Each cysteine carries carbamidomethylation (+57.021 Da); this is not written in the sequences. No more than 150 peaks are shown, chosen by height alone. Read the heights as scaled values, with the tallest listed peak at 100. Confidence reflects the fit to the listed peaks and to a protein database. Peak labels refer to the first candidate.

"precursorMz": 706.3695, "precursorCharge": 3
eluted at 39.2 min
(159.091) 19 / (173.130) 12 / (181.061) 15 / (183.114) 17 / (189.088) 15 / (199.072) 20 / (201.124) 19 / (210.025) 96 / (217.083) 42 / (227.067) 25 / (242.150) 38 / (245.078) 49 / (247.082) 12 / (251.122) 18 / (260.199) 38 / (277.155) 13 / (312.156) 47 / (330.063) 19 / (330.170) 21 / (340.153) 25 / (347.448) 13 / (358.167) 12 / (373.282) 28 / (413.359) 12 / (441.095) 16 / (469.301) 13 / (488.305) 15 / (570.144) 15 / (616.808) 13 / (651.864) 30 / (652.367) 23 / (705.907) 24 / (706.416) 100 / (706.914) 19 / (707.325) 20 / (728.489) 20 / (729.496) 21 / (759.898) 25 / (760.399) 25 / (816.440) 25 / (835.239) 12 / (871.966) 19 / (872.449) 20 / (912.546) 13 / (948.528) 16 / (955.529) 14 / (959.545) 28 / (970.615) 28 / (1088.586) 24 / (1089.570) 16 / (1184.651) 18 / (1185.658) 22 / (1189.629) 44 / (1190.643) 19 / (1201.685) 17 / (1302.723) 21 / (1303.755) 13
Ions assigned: 260.20 -> y2 +LK; 373.28 -> y3 +I; 488.31 -> y4 +D; 729.50 -> y6 +IK; 959.55 -> y8 +DD; 1088.59 -> y9 +E; 1189.63 -> y10 +T; 1302.72 -> y11 +L; 651.86 -> y11^2; 759.90 -> y13^2 +SE; 816.44 -> y14^2 +L; 245.08 -> b2 +ED; 358.17 -> b3 +I; 871.97 -> y15-NH3^2; 227.07 -> b2-H2O; 340.15 -> b3-H2O; 217.08 -> a2; 330.17 -> a3; 173.13 -> internal LS-CO; 183.11 -> internal LS-H2O; 201.12 -> internal LS; 242.15 -> internal IQ; 652.37 -> y11^2 13C; 760.40 -> y13^2 13C; 1190.64 -> y10 13C
Putative peptide: EDIQLSELTEDDIKDILK
Reliability: 99%
Formula: C91H153N21O36
Error: +3.8 ppm
Share of listed intensity explained: 47%
Backbone bonds with an ion: 12 of 17
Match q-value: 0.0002
Precursor neutral mass: 2116.087 Da
Residues whose order the peaks leave open: E1-D2, S6-E7, I13-K14, L17-K18

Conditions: Sample conditions: organism: Plasmodium falciparum; strain: NF54; extract: streptavidin pull-down of biotinylated proteins; method: nanoLC-MS/MS Orbitrap Exploris 480 DDA positive mode. Digestion enzyme: trypsin. Fragmentation used: HCD.